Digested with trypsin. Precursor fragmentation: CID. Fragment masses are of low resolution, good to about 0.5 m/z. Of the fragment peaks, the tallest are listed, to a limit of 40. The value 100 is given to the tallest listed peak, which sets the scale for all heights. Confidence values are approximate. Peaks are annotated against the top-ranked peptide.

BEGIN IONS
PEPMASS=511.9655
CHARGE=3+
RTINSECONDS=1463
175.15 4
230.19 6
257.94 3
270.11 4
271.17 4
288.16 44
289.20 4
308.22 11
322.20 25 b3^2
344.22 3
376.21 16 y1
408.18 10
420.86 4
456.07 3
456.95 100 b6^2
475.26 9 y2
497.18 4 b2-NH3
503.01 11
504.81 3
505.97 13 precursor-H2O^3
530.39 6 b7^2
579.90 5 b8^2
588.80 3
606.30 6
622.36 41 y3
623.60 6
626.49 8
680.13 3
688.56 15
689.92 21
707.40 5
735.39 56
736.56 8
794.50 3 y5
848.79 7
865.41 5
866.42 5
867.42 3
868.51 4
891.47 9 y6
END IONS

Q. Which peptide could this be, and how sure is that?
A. [TMT6plex]-RQEPGDFVK[TMT6plex]
Conf.: 99%

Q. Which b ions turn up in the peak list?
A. b3, b6, b7 and b8.

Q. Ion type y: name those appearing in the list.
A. y1, y2, y3, y5 and y6.

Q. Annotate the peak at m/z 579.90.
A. Identity of m/z 579.90: b8^2 - the first 8 residues (RQEPGDFV), charge 2+.

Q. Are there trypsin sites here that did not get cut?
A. It contains 1, located after R1.